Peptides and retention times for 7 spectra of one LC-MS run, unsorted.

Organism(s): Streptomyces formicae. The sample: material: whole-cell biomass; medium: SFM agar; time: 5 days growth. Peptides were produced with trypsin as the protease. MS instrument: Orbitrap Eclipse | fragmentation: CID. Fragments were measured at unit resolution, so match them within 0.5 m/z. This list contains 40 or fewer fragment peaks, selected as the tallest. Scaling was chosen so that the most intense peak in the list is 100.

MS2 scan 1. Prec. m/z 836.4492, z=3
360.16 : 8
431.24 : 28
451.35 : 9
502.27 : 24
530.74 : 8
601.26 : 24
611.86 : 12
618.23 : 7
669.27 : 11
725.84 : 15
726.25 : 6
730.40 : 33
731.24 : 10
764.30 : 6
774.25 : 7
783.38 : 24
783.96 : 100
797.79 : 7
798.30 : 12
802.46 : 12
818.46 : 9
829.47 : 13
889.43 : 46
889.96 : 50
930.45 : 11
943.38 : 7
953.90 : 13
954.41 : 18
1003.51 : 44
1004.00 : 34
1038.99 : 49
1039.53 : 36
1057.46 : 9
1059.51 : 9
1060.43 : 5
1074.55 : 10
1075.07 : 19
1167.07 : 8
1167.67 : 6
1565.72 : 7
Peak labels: y3 +NAR = 360.16 | y4 +A = 431.24 | y5 +A = 502.27 | y6 +V = 601.26 | y7 +E = 730.40 | y8 +V = 829.47 | y10 +DL = 1057.46 | b3 +[+304.2071]-ALE = 618.23 | b5 +LA = 802.46 | b6 +Q = 930.45 | b7 +E = 1059.51 | b8^2 +Y = 611.86 | b10^2 +DL = 725.84 | b11 +D = 1565.72 | b11^2 = 783.38 | b13^2 +LV = 889.96 | b14^2 +E = 954.41 | b15^2 +V = 1003.51 | b16^2 +A = 1038.99 | b17^2 +A = 1075.07 | b19^2 +NA = 1167.07 | b11-H2O^2 = 774.25 | y7 isotope = 731.24 | b7 isotope = 1060.43
ID: [+304.2071]-ALELAQEYDLDLVEVAANAR 99%
Elution time: 104.2 minutes

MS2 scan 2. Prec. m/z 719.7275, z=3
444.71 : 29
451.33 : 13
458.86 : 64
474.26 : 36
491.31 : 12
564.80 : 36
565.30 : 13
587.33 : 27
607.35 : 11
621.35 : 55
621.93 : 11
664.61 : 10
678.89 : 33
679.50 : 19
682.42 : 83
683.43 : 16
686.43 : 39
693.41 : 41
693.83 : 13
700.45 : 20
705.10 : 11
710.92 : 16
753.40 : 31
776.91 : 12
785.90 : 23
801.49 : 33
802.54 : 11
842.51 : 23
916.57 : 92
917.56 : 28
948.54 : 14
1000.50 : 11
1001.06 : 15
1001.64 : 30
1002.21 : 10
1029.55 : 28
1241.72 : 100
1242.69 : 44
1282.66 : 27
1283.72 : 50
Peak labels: y4 = 474.26 | y5 +L = 587.33 | y6 +L = 700.45 | y7 +T = 801.49 | y9 +ID = 1029.55 | b3 +[+304.2071]-ITY = 682.42 | b7^2 = 564.80 | b9^2 +ID = 678.89 | b11^2 +TL = 785.90 | b12^2 +L = 842.51 | b11-H2O^2 = 776.91 | a2 = 491.31 | y8^2 or b5^2 = 458.86 | y11^2 or b8^2 = 621.35 | b5 or y8 = 916.57 | y11 or b8 = 1241.72 | y7 isotope = 802.54
ID: [+304.2071]-ITYPHPDIDTLLPAMR 99%
Elution time: 89.4 minutes

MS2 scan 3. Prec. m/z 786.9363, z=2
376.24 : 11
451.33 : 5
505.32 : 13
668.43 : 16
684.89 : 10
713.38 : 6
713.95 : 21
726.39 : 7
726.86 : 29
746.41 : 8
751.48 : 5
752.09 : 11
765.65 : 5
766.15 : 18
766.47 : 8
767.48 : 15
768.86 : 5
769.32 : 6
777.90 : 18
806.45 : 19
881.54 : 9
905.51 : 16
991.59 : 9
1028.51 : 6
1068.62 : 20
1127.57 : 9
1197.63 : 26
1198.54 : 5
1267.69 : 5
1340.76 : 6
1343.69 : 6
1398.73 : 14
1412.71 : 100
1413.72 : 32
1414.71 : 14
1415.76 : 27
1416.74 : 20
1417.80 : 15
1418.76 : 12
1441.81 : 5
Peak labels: y9 = 905.51 | y10 +Y = 1068.62 | y11 +E = 1197.63 | b1 +[+304.2071]-A = 376.24 | b2 +E = 505.32 | b3 +Y = 668.43 | b4 +V = 767.48 | b6 +GG = 881.54 | b7 +F = 1028.51 | b8 +V = 1127.57 | b11 +SAI = 1398.73 | b10-H2O = 1267.69 | y8 or b5-H2O = 806.45 | precursor-H2O^2 = 777.90 | y11 isotope = 1198.54
ID: [+304.2071]-AEYVGGFVSAIR 99%
Elution time: 80.7 minutes

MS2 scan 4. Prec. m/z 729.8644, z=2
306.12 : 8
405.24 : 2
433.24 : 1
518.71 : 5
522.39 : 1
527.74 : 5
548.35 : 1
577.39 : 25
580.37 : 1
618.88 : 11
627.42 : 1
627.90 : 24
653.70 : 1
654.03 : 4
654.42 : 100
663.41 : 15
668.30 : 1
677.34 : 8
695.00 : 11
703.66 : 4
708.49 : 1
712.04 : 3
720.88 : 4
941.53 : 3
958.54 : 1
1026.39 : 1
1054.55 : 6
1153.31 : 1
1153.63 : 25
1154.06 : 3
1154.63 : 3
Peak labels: y3 +TAD = 306.12 | y4 +V = 405.24 | b2 +[+304.2071]-QF = 580.37 | b6 = 941.53 | b7 +L = 1054.55 | b8 +V = 1153.63 | precursor-H2O^2 = 720.88
ID: [+304.2071]-QFC[+57.0215]GGSLVTAD 99%
Elution time: 66.9 minutes

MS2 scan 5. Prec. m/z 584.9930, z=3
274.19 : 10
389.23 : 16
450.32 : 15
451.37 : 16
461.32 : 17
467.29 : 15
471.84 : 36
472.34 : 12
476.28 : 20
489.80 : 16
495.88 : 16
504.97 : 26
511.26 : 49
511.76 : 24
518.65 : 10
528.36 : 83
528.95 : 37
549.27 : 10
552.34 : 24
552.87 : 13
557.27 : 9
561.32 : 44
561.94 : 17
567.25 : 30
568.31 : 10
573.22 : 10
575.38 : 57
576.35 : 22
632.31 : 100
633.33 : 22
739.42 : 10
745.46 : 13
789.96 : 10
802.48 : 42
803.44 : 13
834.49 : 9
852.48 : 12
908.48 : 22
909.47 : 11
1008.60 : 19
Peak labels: y2 +VR = 274.19 | y3 +D = 389.23 | y4 +W = 575.38 | y5 +G = 632.31 | y6 +L = 745.46 | y7 +G = 802.48 | y8^2 +V = 451.37 | b8 = 739.42 | b9 +L = 852.48 | b10^2 +V = 476.28 | b11 +G = 1008.60 | b11^2 = 504.97 | b12^2 +L = 561.32 | b16^2 = 789.96 | b5-H2O = 450.32 | b9-H2O = 834.49 | b10-H2O^2 = 467.29 | b11-H2O^2 = 495.88 | b12-H2O^2 or b6-NH3 = 552.34 | y4-H2O or y10^2 = 557.27 | y4 isotope = 576.35 | y5 isotope = 633.33 | y7 isotope = 803.44
ID: EAPGLTAVLVGLGWDVR 99%
Elution time: 105.4 minutes

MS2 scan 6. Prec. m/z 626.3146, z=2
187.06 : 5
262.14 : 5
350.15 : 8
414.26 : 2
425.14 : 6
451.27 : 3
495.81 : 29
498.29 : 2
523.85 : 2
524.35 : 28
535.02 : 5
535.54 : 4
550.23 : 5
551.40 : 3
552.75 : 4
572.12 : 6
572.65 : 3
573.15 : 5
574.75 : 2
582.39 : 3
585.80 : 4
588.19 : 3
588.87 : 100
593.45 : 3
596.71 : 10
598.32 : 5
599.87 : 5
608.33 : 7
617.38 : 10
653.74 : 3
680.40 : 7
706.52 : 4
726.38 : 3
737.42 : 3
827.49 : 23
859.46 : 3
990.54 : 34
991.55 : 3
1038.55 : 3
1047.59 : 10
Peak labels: y3 +GEG = 262.14 | y4 +Y = 425.14 | b2 +[+304.2071]-FV = 551.40 | b3 +E = 680.40 | b4 +F = 827.49 | b5 +Y = 990.54 | b6 +G = 1047.59 | y2-H2O = 187.06 | precursor-H2O^2 = 617.38 | b5 isotope = 991.55
ID: [+304.2071]-FVEFYGEG 99%
Elution time: 85.9 minutes

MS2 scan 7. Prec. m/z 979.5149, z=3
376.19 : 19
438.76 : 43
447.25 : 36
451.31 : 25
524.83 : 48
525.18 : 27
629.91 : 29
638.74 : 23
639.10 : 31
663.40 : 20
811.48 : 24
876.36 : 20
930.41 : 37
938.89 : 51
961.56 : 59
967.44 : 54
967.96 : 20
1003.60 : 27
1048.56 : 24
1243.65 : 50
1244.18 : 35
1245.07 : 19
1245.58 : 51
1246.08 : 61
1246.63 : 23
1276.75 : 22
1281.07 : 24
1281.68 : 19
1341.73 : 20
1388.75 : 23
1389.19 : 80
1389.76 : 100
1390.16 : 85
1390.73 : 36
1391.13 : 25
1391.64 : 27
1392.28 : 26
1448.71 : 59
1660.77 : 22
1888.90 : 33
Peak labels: y1 +K[+304.2071] = 451.31 | y3 +PD = 663.40 | y5 +GR = 876.36 | y5^2 = 438.76 | y7 +GD = 1048.56 | y7^2 = 524.83 | y9 +LD = 1276.75 | y11 +GD = 1448.71 | y16^2 = 967.44 | y21^2 = 1246.08 | y22^2 +A = 1281.07 | b1 +[+304.2071]-A = 376.19 | b2 +A = 447.25 | b7 = 1003.60 | b11 = 1389.76 | b16 = 1888.90 | b22^2 = 1243.65 | y9^2 or b10^2 = 638.74 | y13 or b14 = 1660.77
ID: [+304.2071]-AAPC[+57.0215]LADATTLVGDLDGDGRPDK[+304.2071] 99%
Elution time: 87.3 minutes